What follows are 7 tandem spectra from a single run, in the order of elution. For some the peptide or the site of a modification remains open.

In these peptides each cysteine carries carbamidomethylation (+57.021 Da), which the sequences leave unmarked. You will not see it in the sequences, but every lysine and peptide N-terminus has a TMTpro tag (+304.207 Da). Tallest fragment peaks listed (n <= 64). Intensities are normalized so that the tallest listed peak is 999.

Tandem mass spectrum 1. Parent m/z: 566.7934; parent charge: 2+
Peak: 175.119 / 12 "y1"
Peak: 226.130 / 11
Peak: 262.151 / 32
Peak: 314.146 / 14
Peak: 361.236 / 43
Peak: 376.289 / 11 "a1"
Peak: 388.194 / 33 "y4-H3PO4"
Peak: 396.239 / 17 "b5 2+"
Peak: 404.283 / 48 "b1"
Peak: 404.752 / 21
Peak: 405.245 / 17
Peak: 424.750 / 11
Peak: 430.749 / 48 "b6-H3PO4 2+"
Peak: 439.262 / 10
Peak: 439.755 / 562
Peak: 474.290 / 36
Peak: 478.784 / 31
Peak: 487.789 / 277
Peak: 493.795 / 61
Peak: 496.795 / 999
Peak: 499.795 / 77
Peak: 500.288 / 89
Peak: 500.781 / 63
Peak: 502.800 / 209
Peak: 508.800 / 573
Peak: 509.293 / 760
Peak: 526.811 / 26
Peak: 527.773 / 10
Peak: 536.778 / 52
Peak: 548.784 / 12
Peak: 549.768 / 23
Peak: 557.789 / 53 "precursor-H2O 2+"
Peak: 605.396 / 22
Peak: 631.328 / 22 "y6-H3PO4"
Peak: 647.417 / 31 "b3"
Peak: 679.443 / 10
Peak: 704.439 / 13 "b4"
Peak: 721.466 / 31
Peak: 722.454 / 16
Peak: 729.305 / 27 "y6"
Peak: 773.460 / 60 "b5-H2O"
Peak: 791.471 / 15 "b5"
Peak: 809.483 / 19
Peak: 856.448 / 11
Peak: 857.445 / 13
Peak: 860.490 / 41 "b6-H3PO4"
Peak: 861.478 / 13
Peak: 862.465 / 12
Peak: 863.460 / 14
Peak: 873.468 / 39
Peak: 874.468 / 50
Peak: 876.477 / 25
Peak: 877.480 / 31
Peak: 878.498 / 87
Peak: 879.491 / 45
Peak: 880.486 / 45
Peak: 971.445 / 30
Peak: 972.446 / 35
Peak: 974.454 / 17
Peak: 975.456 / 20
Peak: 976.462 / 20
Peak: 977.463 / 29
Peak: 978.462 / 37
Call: VSRGSS(ph)R, likely, 80%; or VSRGS(ph)SR, long shot, 10%
Positional isomers that this scan does not fully resolve.

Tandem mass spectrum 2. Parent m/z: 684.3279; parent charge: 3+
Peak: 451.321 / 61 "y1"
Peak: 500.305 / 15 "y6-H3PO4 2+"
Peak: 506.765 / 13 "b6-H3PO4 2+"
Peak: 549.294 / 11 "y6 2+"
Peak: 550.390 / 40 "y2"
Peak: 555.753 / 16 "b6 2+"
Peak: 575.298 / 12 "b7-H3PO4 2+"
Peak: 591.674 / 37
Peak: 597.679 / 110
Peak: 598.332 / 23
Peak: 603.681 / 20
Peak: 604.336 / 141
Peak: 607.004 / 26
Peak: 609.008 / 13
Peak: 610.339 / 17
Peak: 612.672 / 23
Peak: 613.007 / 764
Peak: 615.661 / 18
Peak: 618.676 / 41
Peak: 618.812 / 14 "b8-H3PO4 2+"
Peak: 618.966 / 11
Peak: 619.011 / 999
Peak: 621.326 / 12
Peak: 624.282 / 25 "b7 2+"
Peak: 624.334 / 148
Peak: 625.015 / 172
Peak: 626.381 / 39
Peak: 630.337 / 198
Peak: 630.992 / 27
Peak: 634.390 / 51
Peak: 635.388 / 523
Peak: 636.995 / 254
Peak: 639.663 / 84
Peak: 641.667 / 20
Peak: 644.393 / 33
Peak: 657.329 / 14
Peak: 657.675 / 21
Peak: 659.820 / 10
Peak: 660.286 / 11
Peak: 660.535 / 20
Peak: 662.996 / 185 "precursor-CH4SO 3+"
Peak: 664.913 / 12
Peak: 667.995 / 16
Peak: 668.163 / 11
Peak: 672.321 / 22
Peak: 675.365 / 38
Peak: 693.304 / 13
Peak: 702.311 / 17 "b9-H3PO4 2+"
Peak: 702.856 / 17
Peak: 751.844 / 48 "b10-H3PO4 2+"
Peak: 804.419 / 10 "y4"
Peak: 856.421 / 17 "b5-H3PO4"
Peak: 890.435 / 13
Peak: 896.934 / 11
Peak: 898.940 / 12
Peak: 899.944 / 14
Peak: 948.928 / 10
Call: AYM(ox)TS(ph)RHSS(ph)VK, toss-up, 55%; or AYM(ox)T(ph)SRHSS(ph)VK, long shot, 15%; or AYM(ox)TS(ph)RHS(ph)SVK, long shot, 10%
Positional isomers that this scan does not fully resolve.

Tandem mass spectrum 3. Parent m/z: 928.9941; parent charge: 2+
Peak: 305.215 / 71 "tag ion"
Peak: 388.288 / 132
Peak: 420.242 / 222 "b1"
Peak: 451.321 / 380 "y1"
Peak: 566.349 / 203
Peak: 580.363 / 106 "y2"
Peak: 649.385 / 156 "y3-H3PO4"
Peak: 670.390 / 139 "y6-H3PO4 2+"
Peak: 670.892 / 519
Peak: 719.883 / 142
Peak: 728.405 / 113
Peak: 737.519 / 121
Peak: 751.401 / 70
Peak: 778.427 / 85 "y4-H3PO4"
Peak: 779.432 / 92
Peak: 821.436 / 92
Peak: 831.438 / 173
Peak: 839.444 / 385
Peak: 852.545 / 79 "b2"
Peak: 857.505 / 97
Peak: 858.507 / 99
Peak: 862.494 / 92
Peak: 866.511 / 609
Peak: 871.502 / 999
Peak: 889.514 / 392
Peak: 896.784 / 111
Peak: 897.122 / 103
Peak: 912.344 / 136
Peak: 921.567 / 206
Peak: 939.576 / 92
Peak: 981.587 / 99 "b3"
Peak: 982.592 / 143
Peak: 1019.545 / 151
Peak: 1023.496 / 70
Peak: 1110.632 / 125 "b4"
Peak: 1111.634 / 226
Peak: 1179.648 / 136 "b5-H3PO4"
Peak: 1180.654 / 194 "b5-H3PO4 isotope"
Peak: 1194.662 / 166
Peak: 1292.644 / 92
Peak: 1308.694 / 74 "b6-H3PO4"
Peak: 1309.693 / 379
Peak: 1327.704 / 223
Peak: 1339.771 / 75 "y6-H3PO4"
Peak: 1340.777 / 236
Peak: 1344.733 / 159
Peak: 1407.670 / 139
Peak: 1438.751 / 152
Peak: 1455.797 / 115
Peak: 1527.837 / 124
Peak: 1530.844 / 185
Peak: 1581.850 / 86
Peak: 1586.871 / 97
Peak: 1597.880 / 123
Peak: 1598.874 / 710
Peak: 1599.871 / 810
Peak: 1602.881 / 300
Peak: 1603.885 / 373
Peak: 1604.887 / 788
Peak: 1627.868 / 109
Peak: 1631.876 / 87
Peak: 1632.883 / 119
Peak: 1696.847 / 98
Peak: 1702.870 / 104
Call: DKEES(ph)EK, very likely, 90%

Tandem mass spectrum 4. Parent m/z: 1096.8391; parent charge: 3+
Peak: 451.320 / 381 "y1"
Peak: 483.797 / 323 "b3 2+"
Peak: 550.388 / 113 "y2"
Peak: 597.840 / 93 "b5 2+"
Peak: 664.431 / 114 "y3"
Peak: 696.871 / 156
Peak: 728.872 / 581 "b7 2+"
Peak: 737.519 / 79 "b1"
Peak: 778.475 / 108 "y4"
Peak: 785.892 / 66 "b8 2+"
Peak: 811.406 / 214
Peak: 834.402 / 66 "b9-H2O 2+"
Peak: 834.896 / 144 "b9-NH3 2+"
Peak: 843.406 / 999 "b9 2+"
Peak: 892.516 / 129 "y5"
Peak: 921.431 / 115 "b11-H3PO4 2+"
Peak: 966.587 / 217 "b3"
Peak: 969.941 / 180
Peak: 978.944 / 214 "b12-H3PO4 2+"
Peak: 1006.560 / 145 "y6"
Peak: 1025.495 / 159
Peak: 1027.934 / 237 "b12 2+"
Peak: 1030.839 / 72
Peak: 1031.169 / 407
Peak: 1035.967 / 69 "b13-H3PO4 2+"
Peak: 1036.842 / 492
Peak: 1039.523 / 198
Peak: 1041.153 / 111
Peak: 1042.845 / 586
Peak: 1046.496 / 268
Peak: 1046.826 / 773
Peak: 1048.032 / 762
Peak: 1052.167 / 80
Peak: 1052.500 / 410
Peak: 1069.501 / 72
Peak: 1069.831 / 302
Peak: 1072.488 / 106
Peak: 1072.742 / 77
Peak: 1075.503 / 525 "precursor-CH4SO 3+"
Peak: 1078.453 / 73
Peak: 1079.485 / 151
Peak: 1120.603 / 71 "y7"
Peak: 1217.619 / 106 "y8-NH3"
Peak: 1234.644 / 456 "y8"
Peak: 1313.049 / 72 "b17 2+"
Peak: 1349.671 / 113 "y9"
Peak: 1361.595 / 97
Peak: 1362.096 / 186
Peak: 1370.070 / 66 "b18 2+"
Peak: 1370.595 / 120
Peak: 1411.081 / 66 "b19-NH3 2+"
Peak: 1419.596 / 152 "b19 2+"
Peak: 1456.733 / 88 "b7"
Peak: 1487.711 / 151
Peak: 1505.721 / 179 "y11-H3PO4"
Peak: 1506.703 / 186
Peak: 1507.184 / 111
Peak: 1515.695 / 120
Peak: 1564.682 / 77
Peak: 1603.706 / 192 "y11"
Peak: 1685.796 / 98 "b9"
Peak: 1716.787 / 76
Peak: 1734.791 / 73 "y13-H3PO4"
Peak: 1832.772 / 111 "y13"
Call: KNDNNM(ox)DNDSS(ph)DNNNNNNVK, likely, 65%; or KNDNNM(ox)DNDS(ph)SDNNNNNNVK, long shot, 35%
Positional isomers that this scan does not fully resolve.

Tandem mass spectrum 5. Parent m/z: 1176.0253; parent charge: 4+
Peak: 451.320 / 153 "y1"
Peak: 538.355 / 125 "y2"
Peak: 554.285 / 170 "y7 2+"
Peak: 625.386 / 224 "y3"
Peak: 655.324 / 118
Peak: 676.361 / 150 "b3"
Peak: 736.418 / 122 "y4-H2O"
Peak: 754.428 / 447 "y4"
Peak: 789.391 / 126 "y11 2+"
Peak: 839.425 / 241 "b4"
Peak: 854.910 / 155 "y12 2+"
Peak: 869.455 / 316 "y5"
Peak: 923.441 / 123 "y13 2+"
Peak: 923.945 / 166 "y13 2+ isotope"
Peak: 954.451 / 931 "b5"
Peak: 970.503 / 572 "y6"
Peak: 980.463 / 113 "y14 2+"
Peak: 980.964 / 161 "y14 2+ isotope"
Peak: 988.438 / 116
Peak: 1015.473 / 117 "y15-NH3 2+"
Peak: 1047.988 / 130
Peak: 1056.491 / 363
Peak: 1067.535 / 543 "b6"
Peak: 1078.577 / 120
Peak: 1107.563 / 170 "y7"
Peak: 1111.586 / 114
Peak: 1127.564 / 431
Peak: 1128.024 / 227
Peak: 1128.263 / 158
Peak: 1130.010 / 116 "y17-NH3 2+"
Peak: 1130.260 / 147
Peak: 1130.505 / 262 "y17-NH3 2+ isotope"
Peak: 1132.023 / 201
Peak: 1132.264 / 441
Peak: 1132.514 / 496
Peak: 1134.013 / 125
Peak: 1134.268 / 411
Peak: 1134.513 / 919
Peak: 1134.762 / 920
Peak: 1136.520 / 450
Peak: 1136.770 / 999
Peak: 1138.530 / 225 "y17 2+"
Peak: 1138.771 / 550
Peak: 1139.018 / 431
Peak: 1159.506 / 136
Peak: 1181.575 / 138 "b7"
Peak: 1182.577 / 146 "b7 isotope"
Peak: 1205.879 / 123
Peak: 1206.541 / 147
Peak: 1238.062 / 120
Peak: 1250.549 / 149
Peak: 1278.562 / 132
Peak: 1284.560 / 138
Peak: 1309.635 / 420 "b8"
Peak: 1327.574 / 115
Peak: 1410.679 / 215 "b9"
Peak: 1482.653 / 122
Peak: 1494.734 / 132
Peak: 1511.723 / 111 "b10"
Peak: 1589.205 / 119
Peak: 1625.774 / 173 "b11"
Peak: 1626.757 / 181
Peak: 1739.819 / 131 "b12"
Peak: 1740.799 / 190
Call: EQNYDINQTTNNNT(ph)YNNQTSNHMNENLHTDESSK, toss-up, 40%; or EQNYDINQTTNNNTY(ph)NNQTSNHMNENLHTDESSK, long shot, 25%; or EQNYDINQTTNNNTYNNQTS(ph)NHMNENLHTDESSK, long shot, 20%; or EQNYDINQTTNNNTYNNQT(ph)SNHMNENLHTDESSK, long shot, 10%
Positional isomers that this scan does not fully resolve.

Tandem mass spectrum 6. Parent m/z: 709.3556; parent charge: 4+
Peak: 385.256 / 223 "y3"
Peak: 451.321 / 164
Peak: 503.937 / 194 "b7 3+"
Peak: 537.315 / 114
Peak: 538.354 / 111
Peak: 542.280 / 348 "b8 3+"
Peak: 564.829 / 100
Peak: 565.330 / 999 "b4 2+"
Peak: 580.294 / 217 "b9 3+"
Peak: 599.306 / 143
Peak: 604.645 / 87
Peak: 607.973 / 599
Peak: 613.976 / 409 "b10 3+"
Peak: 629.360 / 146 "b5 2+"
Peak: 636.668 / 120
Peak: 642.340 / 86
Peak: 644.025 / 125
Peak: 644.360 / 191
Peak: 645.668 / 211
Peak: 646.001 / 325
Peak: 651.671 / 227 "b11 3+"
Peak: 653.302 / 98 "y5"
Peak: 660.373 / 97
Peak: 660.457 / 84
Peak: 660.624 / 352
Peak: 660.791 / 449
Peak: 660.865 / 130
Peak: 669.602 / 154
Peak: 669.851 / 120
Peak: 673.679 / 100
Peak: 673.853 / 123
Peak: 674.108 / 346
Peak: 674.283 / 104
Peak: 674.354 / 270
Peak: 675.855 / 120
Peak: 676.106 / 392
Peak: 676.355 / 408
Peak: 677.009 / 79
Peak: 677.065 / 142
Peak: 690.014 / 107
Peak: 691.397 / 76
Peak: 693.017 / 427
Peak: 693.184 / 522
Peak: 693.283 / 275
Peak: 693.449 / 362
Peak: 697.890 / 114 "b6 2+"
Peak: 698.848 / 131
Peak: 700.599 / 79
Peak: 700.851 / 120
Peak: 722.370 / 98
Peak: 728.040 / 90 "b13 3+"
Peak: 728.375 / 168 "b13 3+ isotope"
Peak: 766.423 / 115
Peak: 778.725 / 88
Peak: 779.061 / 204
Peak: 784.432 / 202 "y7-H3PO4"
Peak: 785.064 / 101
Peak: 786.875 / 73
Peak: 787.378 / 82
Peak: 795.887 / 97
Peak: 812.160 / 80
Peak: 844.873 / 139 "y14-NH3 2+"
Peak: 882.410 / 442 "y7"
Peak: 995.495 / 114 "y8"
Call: NKYDQHDDNTITQTS(ph)PIR, very likely, 90%; or NKYDQHDDNTITQT(ph)SPIR, long shot, 10%
Positional isomers that this scan does not fully resolve.

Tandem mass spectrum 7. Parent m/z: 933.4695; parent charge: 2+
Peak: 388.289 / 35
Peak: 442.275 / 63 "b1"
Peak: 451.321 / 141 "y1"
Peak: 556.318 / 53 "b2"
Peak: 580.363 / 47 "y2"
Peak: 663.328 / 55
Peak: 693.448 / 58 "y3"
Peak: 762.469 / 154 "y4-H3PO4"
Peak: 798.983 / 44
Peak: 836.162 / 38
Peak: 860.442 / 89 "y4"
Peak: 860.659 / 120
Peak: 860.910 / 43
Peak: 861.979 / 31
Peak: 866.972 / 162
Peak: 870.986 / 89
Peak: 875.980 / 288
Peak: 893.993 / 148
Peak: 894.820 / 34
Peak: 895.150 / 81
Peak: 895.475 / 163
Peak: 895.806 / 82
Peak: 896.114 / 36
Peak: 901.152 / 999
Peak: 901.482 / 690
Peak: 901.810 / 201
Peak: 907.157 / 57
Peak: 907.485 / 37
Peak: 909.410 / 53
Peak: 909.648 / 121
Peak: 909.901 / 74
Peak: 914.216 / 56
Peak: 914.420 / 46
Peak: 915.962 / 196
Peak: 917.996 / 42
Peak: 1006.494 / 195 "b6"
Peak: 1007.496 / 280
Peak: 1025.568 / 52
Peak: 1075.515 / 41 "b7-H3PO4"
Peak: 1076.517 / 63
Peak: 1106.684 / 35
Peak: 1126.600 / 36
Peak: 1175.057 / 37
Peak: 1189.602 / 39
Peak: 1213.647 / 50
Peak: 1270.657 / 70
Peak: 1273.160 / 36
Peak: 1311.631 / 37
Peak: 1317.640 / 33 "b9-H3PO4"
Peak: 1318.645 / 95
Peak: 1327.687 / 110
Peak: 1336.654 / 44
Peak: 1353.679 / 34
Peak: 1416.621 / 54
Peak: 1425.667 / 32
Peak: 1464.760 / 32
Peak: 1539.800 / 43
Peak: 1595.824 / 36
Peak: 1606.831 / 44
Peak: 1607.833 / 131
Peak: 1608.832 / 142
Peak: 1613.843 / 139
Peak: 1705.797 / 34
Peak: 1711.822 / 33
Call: HNSTFDS(ph)LEK, very likely, 90%

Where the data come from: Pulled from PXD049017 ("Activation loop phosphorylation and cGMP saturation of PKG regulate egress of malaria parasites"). The sample was obtained from Plasmodium falciparum 3D7. The study examines how stimulation loop phosphorylation (T695) and cGMP binding regulate the Plasmodium falciparum cGMP-dependent protein kinase PKG during egress. Schizonts from a PKG-GFP control line and rapamycin-treated T695A and T695E mutant lines were synchronised with compound 2, released for 15 minutes, and profiled by TMTpro 18-plex phosphoproteomics. All conditions are mixed in each run. The sample: strain: 3D7; material: schizonts; treatment: compound 2 for 2 h then washout for 15 min; extract: phosphopeptides (SMOAC TiO2 and Fe-NTA), high pH reversed-phase fraction; tmt mix: PKG-GFP control, pkg T695A and pkg T695E lines (rapamycin treated), 3 biological x 2 technical replicates; fraction: 4. The peptides result from digestion with trypsin. Run on Orbitrap Eclipse, fragmented with CID.